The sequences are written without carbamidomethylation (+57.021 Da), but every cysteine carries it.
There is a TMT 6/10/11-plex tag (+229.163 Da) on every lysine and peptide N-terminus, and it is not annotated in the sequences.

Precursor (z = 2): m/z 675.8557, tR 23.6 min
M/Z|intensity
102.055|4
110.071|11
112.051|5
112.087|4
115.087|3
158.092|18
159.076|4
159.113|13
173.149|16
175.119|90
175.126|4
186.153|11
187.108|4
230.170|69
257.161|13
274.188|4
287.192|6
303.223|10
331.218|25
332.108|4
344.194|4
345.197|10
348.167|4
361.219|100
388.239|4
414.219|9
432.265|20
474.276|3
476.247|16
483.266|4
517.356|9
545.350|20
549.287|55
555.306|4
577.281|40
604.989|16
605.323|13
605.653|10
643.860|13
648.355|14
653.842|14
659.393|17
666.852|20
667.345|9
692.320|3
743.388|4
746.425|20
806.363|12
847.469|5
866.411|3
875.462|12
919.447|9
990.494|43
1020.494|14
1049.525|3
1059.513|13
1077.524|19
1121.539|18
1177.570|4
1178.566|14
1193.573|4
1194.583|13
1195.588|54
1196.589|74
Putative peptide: TTINSEDSVR, probability 0.99
Mods: only the fixed ones
Intensity explained: 58%
Bond coverage: 9 of 9
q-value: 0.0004
Peak labels: 175.12 -> y1+ +R, 274.19 -> y2+ +V, 361.22 -> y3+ +S, 476.25 -> y4+ +D, 692.32 -> y6+ +SE, 806.36 -> y7+ +N, 919.45 -> y8+ +I, 1020.49 -> y9+ +T, 331.22 -> b1+ +T, 432.27 -> b2+ +T, 545.35 -> b3+ +I, 659.39 -> b4+ +N, 746.43 -> b5+ +S, 875.46 -> b6+ +E, 990.49 -> b7+ +D, 1077.52 -> b8+ +S, 158.09 -> y1-NH3+, 257.16 -> y2-NH3+, 344.19 -> y3-NH3+, 1059.51 -> b8-H2O+, 303.22 -> a1+, 517.36 -> a3+, 847.47 -> a6+, 1049.53 -> a8+, 666.85 -> precursor-H2O++, 667.35 -> precursor-NH3++, 159.11 -> int SV-CO, 187.11 -> int SV, 332.11 -> int SED, 102.06 -> imm(E), 112.09 -> imm(R-NH3), 230.17 -> intact tag

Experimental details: This one is from Rattus norvegicus. The digest was prepared with trypsin. Fragmentation was carried out by HCD, with Q Exactive as the instrument.